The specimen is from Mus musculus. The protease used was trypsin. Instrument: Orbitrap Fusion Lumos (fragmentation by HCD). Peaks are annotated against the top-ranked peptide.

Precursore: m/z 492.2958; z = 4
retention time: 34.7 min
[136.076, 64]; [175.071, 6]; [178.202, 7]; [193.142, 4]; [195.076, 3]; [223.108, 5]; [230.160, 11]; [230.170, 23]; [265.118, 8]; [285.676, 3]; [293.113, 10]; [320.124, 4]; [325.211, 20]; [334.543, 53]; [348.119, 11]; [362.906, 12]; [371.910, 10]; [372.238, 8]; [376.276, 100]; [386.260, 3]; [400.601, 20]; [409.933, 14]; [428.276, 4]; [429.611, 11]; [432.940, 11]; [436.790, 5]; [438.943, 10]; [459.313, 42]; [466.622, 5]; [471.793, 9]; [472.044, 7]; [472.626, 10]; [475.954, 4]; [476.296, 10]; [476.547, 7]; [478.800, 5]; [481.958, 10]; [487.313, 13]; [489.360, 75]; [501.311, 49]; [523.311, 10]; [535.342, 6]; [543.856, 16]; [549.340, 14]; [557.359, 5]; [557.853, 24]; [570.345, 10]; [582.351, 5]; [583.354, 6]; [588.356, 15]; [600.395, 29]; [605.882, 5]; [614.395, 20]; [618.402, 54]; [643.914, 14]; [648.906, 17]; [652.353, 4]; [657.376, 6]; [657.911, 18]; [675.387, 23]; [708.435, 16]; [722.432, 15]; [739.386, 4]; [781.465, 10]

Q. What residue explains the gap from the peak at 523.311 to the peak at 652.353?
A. The spacing of 129.042 matches glutamate (E), whose residue mass is 129.043.

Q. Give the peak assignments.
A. y1 (376.28), y2 (523.31), y3 (652.35), y4 (739.39), b3++ (436.79), b4++ (501.31), b4+++ (334.54), b5++ (557.85), b5+++ (372.24), b6++ (614.40), b6+++ (409.93), b7++ (657.91), b7+++ (438.94), b8++ (722.43), b8+++ (481.96), y2-CH4SO (459.31), y3-CH4SO (588.36), y4-CH4SO (675.39), b3-NH3++ (428.28), b5-NH3++ (549.34), b6-NH3++ (605.88), b7-H2O++ (648.91), p-CH4SO++++ (476.30), intact tag (230.17), p-CH4SO++++ 13C (476.55)

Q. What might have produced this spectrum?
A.
1) [TMT6plex]-K[TMT6plex]REEILSEM[Oxidation]K[TMT6plex] (confident)

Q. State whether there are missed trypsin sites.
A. The number of missed sites is 2: after K1 and R2.

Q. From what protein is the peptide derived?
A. APOBEC1 complementation factor (A1cf, Q5YD48), residues 148 to 157.